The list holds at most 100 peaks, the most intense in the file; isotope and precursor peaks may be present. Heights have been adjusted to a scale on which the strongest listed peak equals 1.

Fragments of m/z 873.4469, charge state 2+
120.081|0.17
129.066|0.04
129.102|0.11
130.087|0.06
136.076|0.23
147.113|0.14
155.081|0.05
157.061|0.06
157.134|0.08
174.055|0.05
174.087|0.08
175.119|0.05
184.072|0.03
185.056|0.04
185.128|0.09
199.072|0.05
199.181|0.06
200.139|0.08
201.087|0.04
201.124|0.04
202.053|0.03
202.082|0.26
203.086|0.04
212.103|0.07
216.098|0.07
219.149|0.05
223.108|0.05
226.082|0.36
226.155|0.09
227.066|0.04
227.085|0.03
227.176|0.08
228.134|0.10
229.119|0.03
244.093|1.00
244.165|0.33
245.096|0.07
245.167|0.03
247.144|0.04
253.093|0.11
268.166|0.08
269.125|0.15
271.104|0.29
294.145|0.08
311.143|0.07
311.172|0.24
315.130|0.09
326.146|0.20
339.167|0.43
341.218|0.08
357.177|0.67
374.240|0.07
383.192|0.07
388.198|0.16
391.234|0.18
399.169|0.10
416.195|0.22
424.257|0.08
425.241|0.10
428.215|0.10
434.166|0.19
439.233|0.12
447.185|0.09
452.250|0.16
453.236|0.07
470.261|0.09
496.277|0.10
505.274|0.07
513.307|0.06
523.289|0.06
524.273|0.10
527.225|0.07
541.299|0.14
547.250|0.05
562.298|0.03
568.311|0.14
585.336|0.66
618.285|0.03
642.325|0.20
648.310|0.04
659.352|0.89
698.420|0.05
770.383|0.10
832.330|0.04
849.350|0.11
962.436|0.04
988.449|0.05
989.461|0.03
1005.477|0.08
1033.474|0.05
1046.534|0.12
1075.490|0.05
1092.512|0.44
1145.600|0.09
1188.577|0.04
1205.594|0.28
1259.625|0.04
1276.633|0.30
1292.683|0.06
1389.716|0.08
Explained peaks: 120.081: imm F, 129.102: y1-H2O, 130.087: y1-NH3, 147.113: y1, 155.081: internal PG, 157.134: internal LA-CO, 185.128: internal LA, 199.181: internal LL-CO, 200.139: internal NL-CO, 201.124: internal IS, 216.098: a2, 226.082: b2-H2O, 226.155: y2-H2O, 227.066: b2-NH3, 227.085: b2-H2O isotope, 227.176: internal LL, 228.134: internal NL, 244.093: b2, 244.165: y2, 245.096: b2 isotope, 245.167: y2 isotope, 269.125: internal PGN, 339.167: b3-H2O, 341.218: internal NLL, 357.177: b3, 391.234: y3, 416.195: internal PGNF, 434.166: internal SW[Dioxidation]Q, 452.250: b4-H2O, 453.236: b4-NH3, 470.261: b4, 505.274: y4, 513.307: a5, 523.289: b5-H2O, 524.273: b5-NH3, 541.299: b5, 547.250: internal ISW[Dioxidation]Q, 562.298: y5, 642.325: y6-NH3, 659.352: y6, 770.383: y7-NH3, 988.449: y8-NH3, 1005.477: y8, 1075.490: y9-NH3, 1092.512: y9, 1188.577: y10-NH3, 1205.594: y10, 1276.633: y11, 1389.716: y12
Hits:
#1 ENLLAISW[Dioxidation]QPGNFPK 90%
Calculated monoisotopic mass: 1744.8784 Da | Mass error: +0.5 ppm | Explained intensity: 63% | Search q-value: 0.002 | Stretches of unproven order: E1-N2, W8-Q9

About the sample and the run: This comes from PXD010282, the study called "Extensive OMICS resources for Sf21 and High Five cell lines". The study covers Spodoptera frugiperda and Trichoplusia ni. Conditions of this sample: strain: Sf21; material: cells; extract: tryptic peptides, high pH reversed-phase prefractionated; method: MaxQuant Andromeda peak list, HCD FTMS. Enzyme used for proteolysis: trypsin. Multiply charged fragments may be listed at their singly charged m/z, since the data were charge-deconvoluted.